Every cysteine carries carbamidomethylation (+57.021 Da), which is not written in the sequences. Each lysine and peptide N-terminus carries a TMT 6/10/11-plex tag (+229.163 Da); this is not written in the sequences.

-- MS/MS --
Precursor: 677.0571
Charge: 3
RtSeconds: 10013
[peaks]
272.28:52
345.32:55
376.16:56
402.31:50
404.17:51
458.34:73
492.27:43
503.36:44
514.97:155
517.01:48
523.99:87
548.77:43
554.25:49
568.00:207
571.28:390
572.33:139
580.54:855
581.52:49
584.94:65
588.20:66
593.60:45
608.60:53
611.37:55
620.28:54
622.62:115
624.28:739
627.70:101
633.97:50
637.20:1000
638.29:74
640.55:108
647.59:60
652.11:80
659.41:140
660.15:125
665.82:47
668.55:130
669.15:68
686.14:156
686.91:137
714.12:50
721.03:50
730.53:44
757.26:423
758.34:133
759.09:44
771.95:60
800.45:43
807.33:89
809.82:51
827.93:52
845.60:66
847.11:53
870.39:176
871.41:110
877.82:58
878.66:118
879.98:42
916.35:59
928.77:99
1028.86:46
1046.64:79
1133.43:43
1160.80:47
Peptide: LINFESLLLADPEAVR
Probability: 99%
PTMs: only the fixed ones
Molecular formula: C90[13C]4H154N21[15N]O27
Calculated monoisotopic mass: 2028.1458 Da
Mass error: +1.8 ppm
Share of listed intensity explained: 50%
Cleavages seen: 8 of 15
Protein: Adenylyltransferase and sulfurtransferase MOCS3-1 (PAPYR_11751, A0ABQ8U341)
Observed mass: 2028.149 Da
Peak labels: y3+ at 345.32; y5+ at 571.28; y6+ at 686.14; y7+ at 757.26; y8+ at 870.39; y9++ at 492.27; y10++ at 548.77; b7+ at 1046.64; b7++ at 523.99; b8++ at 580.54; b9++ at 637.20; b14++ at 878.66; y5-NH3+ at 554.25; b9-H2O++ at 627.70; y5+ 13C at 572.33; y7+ 13C at 758.34; y8+ 13C at 871.41

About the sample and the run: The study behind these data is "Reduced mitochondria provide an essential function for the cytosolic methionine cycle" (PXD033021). This sample is of Paratrimastix pyriformis origin. Recorded for this sample: material: cells; tmt channels: differential centrifugation subcellular fractions (LOPIT). Proteins were proteolysed with trypsin. Recorded with CID fragmentation (instrument: Orbitrap Fusion). MS2 resolution: low (0.5 m/z tolerance).